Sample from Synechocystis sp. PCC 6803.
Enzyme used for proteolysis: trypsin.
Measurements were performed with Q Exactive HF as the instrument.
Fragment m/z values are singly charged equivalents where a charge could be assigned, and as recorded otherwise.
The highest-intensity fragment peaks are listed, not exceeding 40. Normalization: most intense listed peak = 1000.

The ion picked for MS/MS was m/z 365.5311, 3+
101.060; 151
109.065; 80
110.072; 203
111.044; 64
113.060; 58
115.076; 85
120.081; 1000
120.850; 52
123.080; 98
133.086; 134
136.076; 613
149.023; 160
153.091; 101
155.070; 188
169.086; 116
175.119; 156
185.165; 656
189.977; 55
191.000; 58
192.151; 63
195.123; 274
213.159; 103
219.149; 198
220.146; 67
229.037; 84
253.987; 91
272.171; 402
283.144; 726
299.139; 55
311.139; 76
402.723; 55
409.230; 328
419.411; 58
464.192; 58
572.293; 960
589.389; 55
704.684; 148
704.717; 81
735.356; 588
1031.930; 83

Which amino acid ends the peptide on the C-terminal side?
Arginine (R).

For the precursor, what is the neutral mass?
A neutral mass of 1093.571 Da follows from (m/z − 1.00728) × 3.

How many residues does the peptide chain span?
8 residues.

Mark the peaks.
immonium H = 110.072 | immonium F = 120.081 | immonium Y = 136.076 | y1 = 175.119 | a2 = 185.165 | b2 = 213.159 | y2 = 272.171 | int(FY-CO) = 283.144 | int(FY) = 311.139 | y3 = 409.230 | int(YYH) = 464.192 | y4 = 572.293 | y5 = 735.356

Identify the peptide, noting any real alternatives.
LVFYYHPR
ID confidence: firm, 99%
Other contenders: n/a

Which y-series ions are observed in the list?
y1, y2, y3, y4 and y5.

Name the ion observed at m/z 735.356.
The identity of the m/z 735.356 peak is y5: the last 5 residues (YYHPR), charge 1+.

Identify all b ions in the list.
b2.

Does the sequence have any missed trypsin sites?
None present.